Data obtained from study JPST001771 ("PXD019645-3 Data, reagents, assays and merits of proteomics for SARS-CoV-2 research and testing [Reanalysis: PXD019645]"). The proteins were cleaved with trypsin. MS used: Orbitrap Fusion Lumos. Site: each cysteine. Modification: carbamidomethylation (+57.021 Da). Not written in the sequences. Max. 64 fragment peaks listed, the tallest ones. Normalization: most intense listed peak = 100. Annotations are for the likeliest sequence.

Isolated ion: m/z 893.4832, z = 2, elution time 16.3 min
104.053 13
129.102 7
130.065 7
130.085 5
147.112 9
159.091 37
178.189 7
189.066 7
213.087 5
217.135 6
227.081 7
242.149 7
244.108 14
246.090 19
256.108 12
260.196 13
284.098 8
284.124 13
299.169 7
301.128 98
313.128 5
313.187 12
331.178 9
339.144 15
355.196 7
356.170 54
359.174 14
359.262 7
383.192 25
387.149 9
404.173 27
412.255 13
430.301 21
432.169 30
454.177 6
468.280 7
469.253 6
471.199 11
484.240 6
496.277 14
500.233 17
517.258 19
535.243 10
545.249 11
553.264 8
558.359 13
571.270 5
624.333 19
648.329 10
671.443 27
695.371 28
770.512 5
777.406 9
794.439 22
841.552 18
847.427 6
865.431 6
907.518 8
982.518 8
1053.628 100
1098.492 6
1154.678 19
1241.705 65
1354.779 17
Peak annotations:
* 104.053 = immonium M
* 129.102 = y1-H2O
* 130.085 = y1-NH3
* 147.112 = y1
* 159.091 = immonium W
* 213.087 = internal PD
* 242.149 = internal LQ
* 244.108 = b2
* 246.090 = internal GGM
* 260.196 = y2
* 284.124 = internal PDA
* 299.169 = internal QAV
* 301.128 = b3
* 313.187 = internal LQA
* 359.174 = internal GGMI
* 359.262 = y3
* 383.192 = internal PDAV
* 404.173 = a4
* 412.255 = internal AVLQ
* 430.301 = y4
* 432.169 = b4
* 496.277 = internal PDAVL
* 517.258 = a5
* 545.249 = b5
* 558.359 = y5
* 624.333 = internal PDAVLQ
* 671.443 = y6
* 770.512 = y7
* 841.552 = y8
* 1053.628 = y10
* 1154.678 = y11
* 1241.705 = y12
* 1354.779 = y13
Candidate: WGGMISTPDAVLQAVIK [99%]
Monoisotopic mass: 1784.9495 Da
Precursor error: +1.3 ppm
Explained intensity: 68%
Bonds covered: 14 of 16
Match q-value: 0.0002
Order not fixed by the main ion series: W1-G2, P8-D9